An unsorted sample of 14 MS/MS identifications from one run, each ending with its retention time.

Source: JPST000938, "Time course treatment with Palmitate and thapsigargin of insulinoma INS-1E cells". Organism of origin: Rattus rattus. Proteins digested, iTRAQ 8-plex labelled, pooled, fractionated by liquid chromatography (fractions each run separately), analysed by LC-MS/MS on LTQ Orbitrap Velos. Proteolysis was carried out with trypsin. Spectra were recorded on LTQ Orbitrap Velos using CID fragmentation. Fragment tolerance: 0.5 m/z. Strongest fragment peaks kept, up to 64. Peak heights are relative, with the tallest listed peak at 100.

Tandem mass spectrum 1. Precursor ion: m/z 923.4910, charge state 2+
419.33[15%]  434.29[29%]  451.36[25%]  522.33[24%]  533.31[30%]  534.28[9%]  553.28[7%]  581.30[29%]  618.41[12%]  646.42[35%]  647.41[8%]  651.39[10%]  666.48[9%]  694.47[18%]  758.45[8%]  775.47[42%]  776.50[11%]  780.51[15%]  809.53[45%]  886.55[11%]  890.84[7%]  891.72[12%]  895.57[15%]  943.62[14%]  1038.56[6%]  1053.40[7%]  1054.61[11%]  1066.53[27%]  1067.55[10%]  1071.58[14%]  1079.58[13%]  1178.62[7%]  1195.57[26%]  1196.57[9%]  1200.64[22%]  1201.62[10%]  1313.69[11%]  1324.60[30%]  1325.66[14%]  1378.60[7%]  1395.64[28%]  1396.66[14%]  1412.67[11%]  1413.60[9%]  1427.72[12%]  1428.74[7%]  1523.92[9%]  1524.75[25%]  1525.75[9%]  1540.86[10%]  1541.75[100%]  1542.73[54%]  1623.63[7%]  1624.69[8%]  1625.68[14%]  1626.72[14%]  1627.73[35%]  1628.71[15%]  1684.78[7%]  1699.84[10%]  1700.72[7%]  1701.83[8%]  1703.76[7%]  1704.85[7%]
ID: (+304.21)-NNIEQYEEAK(+304.21) (0.99)
Assignments: b1 419.33; y1-NH3 434.29; y1 451.36; y2 522.33; b2 533.31; b2 iso1 534.28; a3 618.41; b3 646.42; b3 iso1 647.41; y3 651.39; b4-NH3 758.45; b4 775.47; b4 iso1 776.50; y4 780.51; b5-NH3 886.55; y5 943.62; a6 1038.56; y6-NH3 1054.61; b6 1066.53; b6 iso1 1067.55; y6 1071.58; b7-NH3 1178.62; b7 1195.57; b7 iso1 1196.57; y7 1200.64; y7 iso1 1201.62; y8 1313.69; b8 1324.60; b8 iso1 1325.66; b9-NH3 1378.60; b9 1395.64; b9 iso1 1396.66; y9 1427.72; y9 iso1 1428.74
RT: 44.3 min

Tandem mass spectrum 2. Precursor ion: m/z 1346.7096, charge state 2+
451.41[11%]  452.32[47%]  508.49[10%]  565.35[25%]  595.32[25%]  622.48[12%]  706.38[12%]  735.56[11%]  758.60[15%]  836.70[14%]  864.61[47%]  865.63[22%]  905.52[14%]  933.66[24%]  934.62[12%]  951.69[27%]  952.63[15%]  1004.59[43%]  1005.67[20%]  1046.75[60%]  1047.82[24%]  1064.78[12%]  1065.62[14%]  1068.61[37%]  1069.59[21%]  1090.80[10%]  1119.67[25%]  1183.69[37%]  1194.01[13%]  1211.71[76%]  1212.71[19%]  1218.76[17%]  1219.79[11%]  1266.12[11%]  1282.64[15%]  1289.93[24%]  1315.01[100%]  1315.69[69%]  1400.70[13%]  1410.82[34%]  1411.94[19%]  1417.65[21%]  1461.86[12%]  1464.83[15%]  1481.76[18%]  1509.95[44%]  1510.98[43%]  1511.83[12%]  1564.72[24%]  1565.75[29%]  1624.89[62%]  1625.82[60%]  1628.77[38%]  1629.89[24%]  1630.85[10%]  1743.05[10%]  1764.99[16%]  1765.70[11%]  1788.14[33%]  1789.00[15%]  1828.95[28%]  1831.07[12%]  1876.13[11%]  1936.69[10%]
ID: (+304.21)-FIGLESIFQAVDYM(+15.99)YSGK(+304.21) (0.99)
Assignments: y1 451.41; b1 452.32; y2 508.49; b2 565.35; y3 595.32; b3 622.48; b4 735.56; y4 758.60; a5 836.70; b5 864.61; b5 iso1 865.63; y5 905.52; b6-H2O 933.66; b6-H2O iso1 934.62; b6 951.69; b6 iso1 952.63; b7-H2O 1046.75; b7-H2O iso1 1047.82; b7 or y16^2 1064.78; y6 1068.61; y6 iso1 1069.59; y7 1183.69; b8 1211.71; b8 iso1 1212.71; y8 1282.64; b10 1410.82; b10 iso1 1411.94; y10-NH3 1464.83; y10 1481.76; b11 1509.95; b11 iso1 1510.98; b12 1624.89; b12 iso1 1625.82; y11 1628.77; y11 iso1 1629.89; b13 1788.14; b13 iso1 1789.00; y13 1828.95
RT: 94.5 min

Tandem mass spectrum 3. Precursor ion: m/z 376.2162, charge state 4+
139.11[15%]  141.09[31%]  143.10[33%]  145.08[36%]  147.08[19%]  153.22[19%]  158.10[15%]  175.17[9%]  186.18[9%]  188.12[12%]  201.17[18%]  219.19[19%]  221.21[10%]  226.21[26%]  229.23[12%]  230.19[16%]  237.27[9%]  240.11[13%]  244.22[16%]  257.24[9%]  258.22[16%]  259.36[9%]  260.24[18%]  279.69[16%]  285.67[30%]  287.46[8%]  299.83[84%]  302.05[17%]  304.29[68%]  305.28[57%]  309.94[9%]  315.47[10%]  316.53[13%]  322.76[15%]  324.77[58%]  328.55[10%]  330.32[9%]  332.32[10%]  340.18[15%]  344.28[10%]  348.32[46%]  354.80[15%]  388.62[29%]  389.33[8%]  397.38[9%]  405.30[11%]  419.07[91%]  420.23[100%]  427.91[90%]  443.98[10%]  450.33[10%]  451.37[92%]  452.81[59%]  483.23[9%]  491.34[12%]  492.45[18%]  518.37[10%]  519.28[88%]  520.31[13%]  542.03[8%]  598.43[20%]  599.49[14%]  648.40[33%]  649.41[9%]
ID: (+304.21)-DVEQQFK(+304.21) (0.99)
Assignments: y2^2 299.83; b1 420.23; y4^2 427.91; y1 451.37; b5^2 452.81; a2 491.34; y5^2 492.45; b2 519.28; b2 iso1 520.31; y6^2 542.03; y2 598.43; b3 648.40; b3 iso1 649.41
RT: 40.0 min

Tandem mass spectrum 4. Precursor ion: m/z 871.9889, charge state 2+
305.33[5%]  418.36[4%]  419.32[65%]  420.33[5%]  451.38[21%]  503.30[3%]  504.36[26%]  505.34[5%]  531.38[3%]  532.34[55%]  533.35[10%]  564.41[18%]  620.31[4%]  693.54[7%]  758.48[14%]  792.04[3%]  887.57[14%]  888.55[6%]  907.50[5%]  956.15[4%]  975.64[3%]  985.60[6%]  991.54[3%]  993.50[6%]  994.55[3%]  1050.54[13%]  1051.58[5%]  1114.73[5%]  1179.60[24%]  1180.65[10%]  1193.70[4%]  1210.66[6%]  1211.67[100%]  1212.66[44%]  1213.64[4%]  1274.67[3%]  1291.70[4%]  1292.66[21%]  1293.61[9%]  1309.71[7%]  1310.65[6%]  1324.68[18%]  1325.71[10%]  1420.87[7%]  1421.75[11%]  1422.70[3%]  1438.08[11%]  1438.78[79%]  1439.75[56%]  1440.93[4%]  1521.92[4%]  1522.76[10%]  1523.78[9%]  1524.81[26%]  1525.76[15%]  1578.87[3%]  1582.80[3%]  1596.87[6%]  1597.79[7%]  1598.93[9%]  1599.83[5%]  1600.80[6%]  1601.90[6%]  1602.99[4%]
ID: (+304.21)-NLPEEYELK(+304.21) (0.99)
Assignments: b1 419.32; b1 iso1 420.33; y1 451.38; a2 504.36; b2 532.34; b2 iso1 533.35; y2 564.41; y3 693.54; b4 758.48; b5 887.57; b5 iso1 888.55; y5 985.60; b6 1050.54; b6 iso1 1051.58; y6 1114.73; b7 1179.60; b7 iso1 1180.65; y7-H2O 1193.70; y7 1211.67; y7 iso1 1212.66; b8-H2O 1274.67; b8 1292.66; b8 iso1 1293.61; y8 1324.68; y8 iso1 1325.71
RT: 55.1 min

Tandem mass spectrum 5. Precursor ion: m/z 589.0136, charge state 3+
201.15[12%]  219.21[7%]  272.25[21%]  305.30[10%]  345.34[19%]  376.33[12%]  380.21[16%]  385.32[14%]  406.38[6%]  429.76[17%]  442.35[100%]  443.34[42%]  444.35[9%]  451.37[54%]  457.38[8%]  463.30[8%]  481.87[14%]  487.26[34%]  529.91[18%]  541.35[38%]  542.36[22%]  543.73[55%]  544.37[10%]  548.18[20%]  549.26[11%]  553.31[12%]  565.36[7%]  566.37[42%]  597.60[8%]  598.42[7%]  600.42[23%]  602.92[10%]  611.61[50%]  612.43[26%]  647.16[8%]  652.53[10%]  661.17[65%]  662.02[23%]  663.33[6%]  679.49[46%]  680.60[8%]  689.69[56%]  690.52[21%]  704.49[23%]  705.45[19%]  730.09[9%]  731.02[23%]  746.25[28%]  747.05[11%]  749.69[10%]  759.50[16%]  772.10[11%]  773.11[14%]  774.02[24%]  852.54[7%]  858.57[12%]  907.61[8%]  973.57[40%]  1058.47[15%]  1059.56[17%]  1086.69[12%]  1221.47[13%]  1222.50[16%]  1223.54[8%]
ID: (+304.21)-ASPQAVDLLDK(+304.21) (0.99)
Assignments: b1 376.33; b5^2 380.21; b6^2 429.76; y1 451.37; b2 463.30; b7^2 487.26; b8^2 543.73; y2 566.37; b9^2 600.42; y3 679.49; y3 iso1 680.60; b5 759.50; b6 858.57; y5 907.61; b7 973.57; b8 1086.69
RT: 58.7 min

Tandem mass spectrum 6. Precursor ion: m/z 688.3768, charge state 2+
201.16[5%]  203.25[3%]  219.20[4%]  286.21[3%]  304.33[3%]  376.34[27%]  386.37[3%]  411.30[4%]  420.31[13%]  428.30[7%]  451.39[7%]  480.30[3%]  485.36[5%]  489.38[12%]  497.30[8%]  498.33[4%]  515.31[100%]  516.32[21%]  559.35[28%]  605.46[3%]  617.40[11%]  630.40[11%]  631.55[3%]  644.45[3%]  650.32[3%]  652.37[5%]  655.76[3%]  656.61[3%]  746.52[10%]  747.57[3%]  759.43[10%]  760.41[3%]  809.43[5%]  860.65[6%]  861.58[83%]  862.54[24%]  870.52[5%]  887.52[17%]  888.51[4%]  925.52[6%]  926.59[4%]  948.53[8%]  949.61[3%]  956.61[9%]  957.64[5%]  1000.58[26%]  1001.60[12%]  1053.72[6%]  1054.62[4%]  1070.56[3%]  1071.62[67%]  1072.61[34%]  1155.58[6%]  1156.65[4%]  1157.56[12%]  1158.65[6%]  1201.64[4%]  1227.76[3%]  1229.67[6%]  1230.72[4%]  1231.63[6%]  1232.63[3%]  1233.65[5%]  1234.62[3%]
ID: (+304.21)-ALQEDSPGVR (0.99)
Assignments: b1 376.34; y4-NH3 411.30; y4 428.30; b2 489.38; y5-H2O 497.30; y5 515.31; y5 iso1 516.32; b3 617.40; y6 630.40; y6 iso1 631.55; b4 746.52; b4 iso1 747.57; y7 759.43; y7 iso1 760.41; b5 861.58; b5 iso1 862.54; y8-NH3 870.52; y8 887.52; y8 iso1 888.51; b6 948.53; b6 iso1 949.61; y9 1000.58; y9 iso1 1001.60; b9 1201.64
RT: 22.7 min

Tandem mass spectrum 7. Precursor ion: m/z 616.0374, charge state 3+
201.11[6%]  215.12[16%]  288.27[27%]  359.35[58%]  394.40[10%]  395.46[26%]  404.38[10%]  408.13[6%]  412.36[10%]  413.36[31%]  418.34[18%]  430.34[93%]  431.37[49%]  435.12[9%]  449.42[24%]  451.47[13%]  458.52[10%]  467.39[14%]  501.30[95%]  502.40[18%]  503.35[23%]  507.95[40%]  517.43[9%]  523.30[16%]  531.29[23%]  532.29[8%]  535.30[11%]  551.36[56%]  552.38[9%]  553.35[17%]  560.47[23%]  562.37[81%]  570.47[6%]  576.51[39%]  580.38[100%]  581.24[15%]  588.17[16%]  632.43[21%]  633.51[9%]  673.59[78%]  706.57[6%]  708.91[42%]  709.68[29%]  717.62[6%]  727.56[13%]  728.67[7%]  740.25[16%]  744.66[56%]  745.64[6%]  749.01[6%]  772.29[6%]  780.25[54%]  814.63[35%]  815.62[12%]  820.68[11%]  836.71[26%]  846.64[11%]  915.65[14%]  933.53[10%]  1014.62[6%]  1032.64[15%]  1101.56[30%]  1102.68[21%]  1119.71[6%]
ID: (+304.21)-LIADESVSLLAAALR (0.99)
Assignments: y2 288.27; y3 359.35; y8^2 408.13; y4-H2O 412.36; b1 418.34; y4 430.34; y5 501.30; y5 iso1 502.40; a2 503.35; b7-H2O^2 507.95; b2 531.29; b2 iso1 532.29; b8-H2O^2 551.36; b8^2 560.47; b10^2 673.59; b11^2 708.91; b4 717.62; y7 727.56; y7 iso1 728.67; b12^2 744.66; b13^2 780.25; y8 814.63; y8 iso1 815.62; b14^2 836.71; b5 846.64; b6-H2O 915.65; b6 933.53; b7-H2O 1014.62; b7 1032.64; b8 1119.71
RT: 90.8 min

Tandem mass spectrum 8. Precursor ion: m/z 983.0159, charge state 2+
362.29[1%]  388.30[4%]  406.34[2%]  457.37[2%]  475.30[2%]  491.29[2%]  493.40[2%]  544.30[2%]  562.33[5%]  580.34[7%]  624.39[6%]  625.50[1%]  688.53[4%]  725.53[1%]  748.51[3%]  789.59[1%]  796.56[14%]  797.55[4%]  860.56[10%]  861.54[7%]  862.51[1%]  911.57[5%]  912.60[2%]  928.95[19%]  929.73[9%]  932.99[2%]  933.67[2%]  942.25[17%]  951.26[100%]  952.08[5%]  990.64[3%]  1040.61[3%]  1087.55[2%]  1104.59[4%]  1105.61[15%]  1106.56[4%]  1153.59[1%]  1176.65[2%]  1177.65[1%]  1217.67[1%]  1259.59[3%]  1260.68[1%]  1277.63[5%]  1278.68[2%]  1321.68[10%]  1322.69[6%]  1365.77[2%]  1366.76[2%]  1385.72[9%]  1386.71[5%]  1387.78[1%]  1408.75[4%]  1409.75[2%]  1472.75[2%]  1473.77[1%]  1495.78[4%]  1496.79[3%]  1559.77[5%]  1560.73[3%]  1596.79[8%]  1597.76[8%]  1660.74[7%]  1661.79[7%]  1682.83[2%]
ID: (+304.21)-TSSPALEDATPM(+15.99)LGVR (0.99)
Assignments: b2-H2O 475.30; b3-H2O 562.33; b3 580.34; y6 688.53; b5 748.51; y8 860.56; b6 861.54; b6 iso1 862.51; b7 990.64; y10 1104.59; b8 1105.61; b8 iso1 1106.56; b9 1176.65; b9 iso1 1177.65; b10-H2O 1259.59; b10 1277.63; b10 iso1 1278.68; y13 1385.72; y13 iso1 1386.71; y14 1472.75; y14 iso1 1473.77; y15 1559.77; y15 iso1 1560.73
RT: 55.8 min

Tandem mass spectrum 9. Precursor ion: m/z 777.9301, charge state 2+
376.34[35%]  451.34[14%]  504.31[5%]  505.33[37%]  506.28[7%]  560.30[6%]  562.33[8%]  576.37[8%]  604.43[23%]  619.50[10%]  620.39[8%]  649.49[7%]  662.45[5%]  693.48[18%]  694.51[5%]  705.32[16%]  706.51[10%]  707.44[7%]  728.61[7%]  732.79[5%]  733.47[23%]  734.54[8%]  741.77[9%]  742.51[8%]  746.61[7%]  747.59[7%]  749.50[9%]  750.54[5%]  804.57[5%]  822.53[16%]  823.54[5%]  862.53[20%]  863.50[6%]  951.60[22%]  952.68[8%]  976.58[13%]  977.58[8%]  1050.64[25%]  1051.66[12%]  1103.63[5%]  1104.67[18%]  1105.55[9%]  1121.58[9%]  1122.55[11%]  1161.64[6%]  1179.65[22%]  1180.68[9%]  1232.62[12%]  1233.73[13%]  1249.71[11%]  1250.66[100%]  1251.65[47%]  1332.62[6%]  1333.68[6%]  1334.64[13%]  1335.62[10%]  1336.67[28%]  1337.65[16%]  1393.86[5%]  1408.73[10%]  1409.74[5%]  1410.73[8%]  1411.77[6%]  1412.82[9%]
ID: (+304.21)-AEVEENQK(+304.21) (0.99)
Assignments: b1 376.34; y1 451.34; b2 505.33; b2 iso1 506.28; y2-NH3 562.33; a3 576.37; b3 604.43; y3 693.48; y3 iso1 694.51; b4 733.47; b4 iso1 734.54; y4-H2O 804.57; y4 822.53; y4 iso1 823.54; b5 862.53; b5 iso1 863.50; y5 951.60; y5 iso1 952.68; b6 976.58; b6 iso1 977.58; y6 1050.64; y6 iso1 1051.66; b7 1104.67; b7 iso1 1105.55; y7-H2O 1161.64; y7 1179.65; y7 iso1 1180.68
RT: 12.3 min

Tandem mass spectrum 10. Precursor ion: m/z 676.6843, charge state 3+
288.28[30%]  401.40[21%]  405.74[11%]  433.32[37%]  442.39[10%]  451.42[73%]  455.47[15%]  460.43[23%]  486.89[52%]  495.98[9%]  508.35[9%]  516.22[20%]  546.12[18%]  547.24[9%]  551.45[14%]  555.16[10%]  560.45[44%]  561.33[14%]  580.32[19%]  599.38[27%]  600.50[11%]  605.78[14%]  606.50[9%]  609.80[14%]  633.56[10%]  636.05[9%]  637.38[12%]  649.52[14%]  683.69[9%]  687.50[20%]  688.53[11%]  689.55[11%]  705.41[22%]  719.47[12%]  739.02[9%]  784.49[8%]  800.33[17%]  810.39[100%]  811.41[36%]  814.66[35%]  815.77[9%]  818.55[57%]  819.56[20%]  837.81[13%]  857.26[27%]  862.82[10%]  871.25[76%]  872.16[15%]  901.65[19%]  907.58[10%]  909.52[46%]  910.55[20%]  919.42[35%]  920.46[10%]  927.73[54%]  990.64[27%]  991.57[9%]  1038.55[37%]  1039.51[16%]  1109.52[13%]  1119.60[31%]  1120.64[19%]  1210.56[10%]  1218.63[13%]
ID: (+304.21)-QQGSITAEVM(+15.99)M(+15.99)DILR (0.99)
Assignments: y2 288.28; y3 401.40; y6^2 405.74; b1 433.32; y7^2 455.47; b7-H2O^2 486.89; b7^2 495.98; y4 516.22; b8-H2O^2 551.45; b8^2 560.45; y10^2 605.78; b9^2 609.80; b10^2 683.69; b4 705.41; y6 810.39; y6 iso1 811.41; b12^2 814.66; b5 818.55; b5 iso1 819.56; b13^2 871.25; y7 909.52; y7 iso1 910.55; b6 919.42; b6 iso1 920.46; b14^2 927.73; b7 990.64; b7 iso1 991.57; y8 1038.55; y8 iso1 1039.51; y9 1109.52; b8 1119.60; b8 iso1 1120.64; y10 1210.56; b9 1218.63
RT: 68.2 min

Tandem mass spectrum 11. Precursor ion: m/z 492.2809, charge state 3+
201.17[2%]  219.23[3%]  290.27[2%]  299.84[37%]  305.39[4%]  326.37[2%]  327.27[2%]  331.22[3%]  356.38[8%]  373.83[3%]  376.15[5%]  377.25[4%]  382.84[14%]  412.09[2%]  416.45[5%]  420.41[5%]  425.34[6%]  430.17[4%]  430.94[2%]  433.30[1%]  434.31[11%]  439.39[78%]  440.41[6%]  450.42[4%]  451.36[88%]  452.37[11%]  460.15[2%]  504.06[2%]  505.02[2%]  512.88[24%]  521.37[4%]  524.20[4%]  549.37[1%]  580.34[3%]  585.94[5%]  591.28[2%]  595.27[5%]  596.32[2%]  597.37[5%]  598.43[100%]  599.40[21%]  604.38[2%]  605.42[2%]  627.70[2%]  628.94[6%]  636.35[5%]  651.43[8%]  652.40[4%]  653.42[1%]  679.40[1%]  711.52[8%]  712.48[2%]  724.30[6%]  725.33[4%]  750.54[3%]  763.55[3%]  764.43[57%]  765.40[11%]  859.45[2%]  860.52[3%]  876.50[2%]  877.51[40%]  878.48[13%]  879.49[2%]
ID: (+304.21)-ESDQLFK(+304.21) (0.98)
Assignments: y2^2 299.84; b4^2 382.84; y4^2 420.41; b1 434.31; b5^2 439.39; y1 451.36; y1 iso1 452.37; y2 598.43; y2 iso1 599.40; b3 636.35; y3 711.52; y3 iso1 712.48; b4 764.43; b4 iso1 765.40; b5-NH3 860.52; b5 877.51; b5 iso1 878.48
RT: 45.4 min

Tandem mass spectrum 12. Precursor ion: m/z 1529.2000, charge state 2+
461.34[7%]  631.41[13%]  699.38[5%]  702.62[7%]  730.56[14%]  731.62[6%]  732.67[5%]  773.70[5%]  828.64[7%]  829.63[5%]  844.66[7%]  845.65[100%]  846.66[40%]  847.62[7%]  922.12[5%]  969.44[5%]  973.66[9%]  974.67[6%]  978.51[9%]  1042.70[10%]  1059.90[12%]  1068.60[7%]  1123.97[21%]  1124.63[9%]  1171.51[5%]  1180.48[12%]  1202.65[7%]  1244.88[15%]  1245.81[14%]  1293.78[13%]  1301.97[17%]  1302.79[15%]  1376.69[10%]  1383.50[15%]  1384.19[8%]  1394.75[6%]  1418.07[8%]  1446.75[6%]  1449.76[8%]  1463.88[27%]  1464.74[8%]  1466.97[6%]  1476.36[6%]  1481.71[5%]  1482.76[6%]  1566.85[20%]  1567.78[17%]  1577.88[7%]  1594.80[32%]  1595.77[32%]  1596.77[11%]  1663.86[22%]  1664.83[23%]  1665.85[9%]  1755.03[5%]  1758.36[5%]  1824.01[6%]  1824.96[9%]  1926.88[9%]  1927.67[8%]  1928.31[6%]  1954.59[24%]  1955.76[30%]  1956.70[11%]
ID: (+304.21)-RGIVDQC(+57.02)C(+57.02)TSIC(+57.02)SLYQLENYC(+57.02)N (0.99)
Assignments: b1 461.34; b3 631.41; y5 699.38; a4 702.62; b4 730.56; b4 iso1 731.62; b5-NH3 828.64; b5 845.65; b5 iso1 846.66; b6 973.66; b6 iso1 974.67; b15^2 1059.90; b16^2 1123.97; b17^2 1180.48; b18^2 1244.88; b8 1293.78; b19^2 1301.97; b9-H2O 1376.69; b20^2 1383.50; b9 1394.75; y11-NH3 1446.75; b10-H2O or y11 1463.88; b10 1481.71; a11 1566.85; b11-NH3 1577.88; b11 1594.80; b11 iso1 1595.77; y13 1663.86; y13 iso1 1664.83; b12 1755.03; b13-H2O 1824.01; b13-NH3 1824.96
RT: 70.5 min

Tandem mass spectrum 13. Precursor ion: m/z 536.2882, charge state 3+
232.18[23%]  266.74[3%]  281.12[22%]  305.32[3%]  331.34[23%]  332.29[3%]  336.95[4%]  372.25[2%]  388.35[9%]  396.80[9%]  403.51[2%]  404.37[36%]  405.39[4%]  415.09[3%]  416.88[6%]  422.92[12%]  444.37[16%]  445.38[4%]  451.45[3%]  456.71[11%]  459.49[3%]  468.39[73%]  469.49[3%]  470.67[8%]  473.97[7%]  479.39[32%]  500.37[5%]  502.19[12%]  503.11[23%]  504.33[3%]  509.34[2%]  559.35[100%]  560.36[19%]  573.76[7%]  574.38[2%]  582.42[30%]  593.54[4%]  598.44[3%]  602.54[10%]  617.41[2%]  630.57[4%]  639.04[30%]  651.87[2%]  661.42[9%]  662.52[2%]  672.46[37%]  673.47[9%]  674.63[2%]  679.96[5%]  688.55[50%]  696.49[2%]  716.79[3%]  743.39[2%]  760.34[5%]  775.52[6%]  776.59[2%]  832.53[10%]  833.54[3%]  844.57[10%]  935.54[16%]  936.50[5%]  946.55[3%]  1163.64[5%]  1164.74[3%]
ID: (+304.21)-VQENC(+57.02)IDLVGR (0.99)
Assignments: y2 232.18; y3 331.34; y6^2 336.95; b4^2 388.35; b1 404.37; b1 iso1 405.39; y7^2 416.88; y4 444.37; y4 iso1 445.38; b5^2 468.39; y8^2 473.97; y5 559.35; y5 iso1 560.36; b7^2 582.42; y10^2 602.54; b8^2 639.04; b3 661.42; b3 iso1 662.52; y6 672.46; y6 iso1 673.47; b9^2 688.55; b4 775.52; b4 iso1 776.59; y7 832.53; y7 iso1 833.54; b5 935.54; b5 iso1 936.50; y8 946.55; b7 1163.64; b7 iso1 1164.74
RT: 53.0 min

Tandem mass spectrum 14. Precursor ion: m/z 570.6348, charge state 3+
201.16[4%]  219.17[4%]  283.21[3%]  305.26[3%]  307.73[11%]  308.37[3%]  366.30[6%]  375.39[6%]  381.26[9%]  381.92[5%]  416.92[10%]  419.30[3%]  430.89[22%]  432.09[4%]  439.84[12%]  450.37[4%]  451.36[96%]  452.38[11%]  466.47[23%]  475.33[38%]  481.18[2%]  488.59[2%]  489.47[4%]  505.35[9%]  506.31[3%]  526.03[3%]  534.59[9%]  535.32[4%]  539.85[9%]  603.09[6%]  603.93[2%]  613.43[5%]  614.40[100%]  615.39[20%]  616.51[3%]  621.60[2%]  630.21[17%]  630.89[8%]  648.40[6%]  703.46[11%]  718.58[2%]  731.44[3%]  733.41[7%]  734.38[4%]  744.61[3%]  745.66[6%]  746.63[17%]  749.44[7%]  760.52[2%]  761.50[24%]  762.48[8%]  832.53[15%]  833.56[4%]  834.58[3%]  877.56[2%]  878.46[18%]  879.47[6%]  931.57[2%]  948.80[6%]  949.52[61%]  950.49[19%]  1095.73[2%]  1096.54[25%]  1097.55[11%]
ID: (+304.21)-NDNTEAFYK(+304.21) (0.99)
Assignments: y2^2 307.73; b4^2 375.39; y3^2 381.26; y4^2 416.92; b1 419.30; b5-H2O^2 430.89; b5^2 439.84; y1 451.36; y1 iso1 452.38; b6-H2O^2 466.47; b6^2 475.33; b7-H2O^2 539.85; y2 614.40; y2 iso1 615.39; b8^2 or b3-H2O 630.21; b3 648.40; b4-H2O 731.44; b4 749.44; y3 761.50; y3 iso1 762.48; y4 832.53; y4 iso1 833.56; b5 878.46; b5 iso1 879.47; b6 949.52; b6 iso1 950.49; b7 1096.54; b7 iso1 1097.55
RT: 39.6 min